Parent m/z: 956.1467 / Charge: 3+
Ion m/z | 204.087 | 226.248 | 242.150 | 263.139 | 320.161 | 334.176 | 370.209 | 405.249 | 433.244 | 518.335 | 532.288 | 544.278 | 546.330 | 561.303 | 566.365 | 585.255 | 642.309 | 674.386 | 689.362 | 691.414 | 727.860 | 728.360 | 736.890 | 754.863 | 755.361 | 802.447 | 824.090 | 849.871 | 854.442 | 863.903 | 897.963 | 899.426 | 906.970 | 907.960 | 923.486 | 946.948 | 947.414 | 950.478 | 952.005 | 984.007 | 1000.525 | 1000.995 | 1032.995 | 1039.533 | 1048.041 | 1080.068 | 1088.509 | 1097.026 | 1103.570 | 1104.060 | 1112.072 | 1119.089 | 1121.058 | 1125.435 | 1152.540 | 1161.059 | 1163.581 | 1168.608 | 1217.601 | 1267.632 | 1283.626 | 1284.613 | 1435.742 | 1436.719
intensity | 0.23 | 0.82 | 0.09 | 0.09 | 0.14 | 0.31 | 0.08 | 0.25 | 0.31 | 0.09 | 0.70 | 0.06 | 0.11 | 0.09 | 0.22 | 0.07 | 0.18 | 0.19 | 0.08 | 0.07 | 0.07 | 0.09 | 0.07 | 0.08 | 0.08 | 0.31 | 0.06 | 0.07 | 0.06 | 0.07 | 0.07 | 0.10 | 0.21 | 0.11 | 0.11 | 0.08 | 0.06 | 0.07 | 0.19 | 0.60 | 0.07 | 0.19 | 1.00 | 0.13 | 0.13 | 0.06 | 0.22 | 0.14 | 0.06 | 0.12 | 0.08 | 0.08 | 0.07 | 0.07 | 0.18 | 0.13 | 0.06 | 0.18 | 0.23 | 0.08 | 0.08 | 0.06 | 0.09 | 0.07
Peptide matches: {"IGYVLQQPGLAAM[Oxidation]PQPPPRHS[Phospho]PPYR": "strong"}
Mods: oxidation on M13 and phosphorylation on S21; Share of listed intensity explained: 66%; Backbone bonds with an ion: 10 of 24; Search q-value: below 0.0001; Order taken from the database: I1-Y3, P8-L10, A12-M13, P14-Q15, P16-S21, P22-R25
Ions assigned: {"532.288": "y4", "642.309": "y10^2", "754.863": "y12^2", "863.903": "y14^2", "899.426": "y15^2", "1032.995": "y18^2", "1097.026": "y19^2", "1161.059": "y20^2", "1217.601": "y21^2", "334.176": "b3", "433.244": "b4", "546.330": "b5", "674.386": "b6", "802.447": "b7", "906.970": "y16-H3PO4^2", "946.948": "y16-H2O^2", "984.007": "y18-H3PO4^2", "1000.995": "y18-CH4SO^2", "1048.041": "y19-H3PO4^2", "1088.509": "y19-NH3^2", "1112.072": "y20-H3PO4^2", "1152.540": "y20-NH3^2", "1168.608": "y21-H3PO4^2", "1119.089": "b21-H3PO4^2", "405.249": "a4", "518.335": "a5", "923.486": "precursor-H3PO4^3", "950.478": "precursor-NH3^3", "242.150": "int LQ", "263.139": "int YV", "320.161": "int GYV", "370.209": "int LQQ", "755.361": "y12^2 iso1"}

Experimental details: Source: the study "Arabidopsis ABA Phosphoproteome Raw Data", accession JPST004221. Organism(s): Arabidopsis thaliana. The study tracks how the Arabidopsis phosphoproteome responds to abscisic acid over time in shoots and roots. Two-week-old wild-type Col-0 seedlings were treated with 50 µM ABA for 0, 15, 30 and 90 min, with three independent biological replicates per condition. Sample conditions: strain: Col-0; genotype: wild type; material: root; treatment: abscisic acid (ABA); dose: 50 µM; time: 0 min; extract: phosphopeptide enrichment (HAMMOC). The proteins had been digested by trypsin. The measurements used Q Exactive as the mass spectrometer and HCD for fragmentation.